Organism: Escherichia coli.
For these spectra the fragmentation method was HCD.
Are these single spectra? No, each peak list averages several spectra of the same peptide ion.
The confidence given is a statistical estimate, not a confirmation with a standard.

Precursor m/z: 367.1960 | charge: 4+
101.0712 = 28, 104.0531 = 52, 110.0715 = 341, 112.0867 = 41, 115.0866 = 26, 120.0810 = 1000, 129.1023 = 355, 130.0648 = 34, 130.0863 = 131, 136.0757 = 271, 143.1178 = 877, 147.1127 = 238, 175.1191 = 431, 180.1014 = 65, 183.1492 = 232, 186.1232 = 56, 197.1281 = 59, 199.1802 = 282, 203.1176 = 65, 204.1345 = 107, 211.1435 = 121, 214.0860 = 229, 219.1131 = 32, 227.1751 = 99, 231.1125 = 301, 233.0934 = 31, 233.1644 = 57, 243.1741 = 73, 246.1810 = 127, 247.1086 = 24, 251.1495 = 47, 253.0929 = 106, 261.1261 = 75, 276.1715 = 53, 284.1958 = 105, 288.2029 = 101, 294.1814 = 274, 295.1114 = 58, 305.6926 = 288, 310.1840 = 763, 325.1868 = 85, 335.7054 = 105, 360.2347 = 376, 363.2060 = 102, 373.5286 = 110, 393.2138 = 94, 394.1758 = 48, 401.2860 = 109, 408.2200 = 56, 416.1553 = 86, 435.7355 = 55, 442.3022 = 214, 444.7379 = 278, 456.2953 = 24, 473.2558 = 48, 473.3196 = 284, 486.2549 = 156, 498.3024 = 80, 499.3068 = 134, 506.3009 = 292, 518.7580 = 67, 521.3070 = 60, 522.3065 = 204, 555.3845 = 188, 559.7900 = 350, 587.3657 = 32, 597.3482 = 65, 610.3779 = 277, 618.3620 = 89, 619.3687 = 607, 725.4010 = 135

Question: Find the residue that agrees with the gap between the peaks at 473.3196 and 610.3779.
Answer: The peaks are 137.0583 apart, matching histidine (H) with residue mass 137.0589.

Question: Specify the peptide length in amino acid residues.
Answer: Residue count: 12.

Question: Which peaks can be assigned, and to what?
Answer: 175.1191 = y1 +R; 360.2347 = y3 +GK; 473.3196 = y4 +L; 610.3779 = y5 +H; 305.6926 = y5++; 725.4010 = y6 +D; 363.2060 = y6++; 444.7379 = y7++ +Y; 284.1958 = b3 +IGL; 456.2953 = y4-NH3; 435.7355 = y7-H2O++; 143.1178 = a2; 186.1232 = int. GK; 251.1495 = int. HL; 253.0929 = int. DH; 295.1114 = int. FM(ox); 416.1553 = int. YDH; 104.0531 = immonium M; 110.0715 = immonium H; 112.0867 = immonium R-NH3; 120.0810 = immonium F; 136.0757 = immonium Y

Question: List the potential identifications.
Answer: IGLFM(ox)YDHLGKR 99%

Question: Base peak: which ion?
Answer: The peak at m/z 120.0810 comes from immonium F, that is, the immonium ion of phenylalanine.

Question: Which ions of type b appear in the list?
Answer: b3.

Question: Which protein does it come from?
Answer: Aerobic glycerol-3-phosphate dehydrogenase (glpD, P13035), residues 103 to 114.

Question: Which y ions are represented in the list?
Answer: y1, y3, y4, y5, y6 and y7.